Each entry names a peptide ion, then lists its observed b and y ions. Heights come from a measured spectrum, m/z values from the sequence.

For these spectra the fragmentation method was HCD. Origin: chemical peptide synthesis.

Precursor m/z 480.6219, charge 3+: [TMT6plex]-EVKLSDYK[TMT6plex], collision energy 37
270.173 5 y2 2+
350.234 34 b4 2+
359.213 48 b1
376.276 100 y1
393.750 20 b5 2+
451.263 11 b6 2+
458.281 59 b2
539.339 98 y2
586.376 72 b3
654.366 48 y3
699.460 7 b4
741.398 75 y4
786.492 4 b5
854.482 10 y5
901.519 5 b6

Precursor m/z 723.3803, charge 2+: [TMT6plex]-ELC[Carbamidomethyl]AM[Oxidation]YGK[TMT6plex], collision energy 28
359.213 100 b1
376.276 24 y1
433.297 58 y2
472.297 78 b2
596.361 50 y3
632.328 44 b3
703.365 48 b4
743.396 20 y4
814.433 19 y5
850.400 21 b5
974.464 22 y6
1013.463 11 b6
1087.548 29 y7

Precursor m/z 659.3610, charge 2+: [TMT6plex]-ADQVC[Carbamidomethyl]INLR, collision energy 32
175.119 57 y1
288.203 12 y2
301.207 28 b1
402.246 7 y3
416.234 100 b2
515.330 8 y4
544.293 32 b3
643.361 53 b4
675.361 16 y5
774.429 15 y6
803.392 48 b5
902.488 84 y7
916.476 20 b6
1017.515 34 y8
1030.519 48 b7
1143.603 24 b8

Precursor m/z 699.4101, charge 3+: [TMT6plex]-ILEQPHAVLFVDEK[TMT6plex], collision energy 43
343.254 23 b1
376.276 30 y1
456.338 32 b2
474.279 100 b6 2+
505.318 46 y2
509.798 46 b7 2+
559.332 13 b8 2+
585.381 58 b3
615.874 2 b9 2+
620.345 23 y3
713.440 100 b4
719.414 15 y4
810.492 2 b5
866.482 16 y5
947.551 1 b6
979.566 11 y6
1078.635 5 y7
1149.672 3 y8

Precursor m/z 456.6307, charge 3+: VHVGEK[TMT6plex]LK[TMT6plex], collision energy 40
237.135 100 b2
336.203 9 b3
376.276 47 y1
393.224 1 b4
423.812 12 y3 2+
488.334 9 y4 2+
489.360 16 y2
516.845 99 y5 2+
566.379 82 y6 2+

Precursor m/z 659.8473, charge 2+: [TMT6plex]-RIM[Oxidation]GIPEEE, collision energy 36
148.060 27 y1
277.103 19 y2
352.210 23 b4 2+
386.271 13 b1
406.146 5 y3
408.752 24 b5 2+
457.278 12 b6 2+
503.198 100 y4
521.799 19 b7 2+
586.321 22 b8 2+
703.412 13 b4
816.496 28 b5
1042.592 5 b7
1171.634 3 b8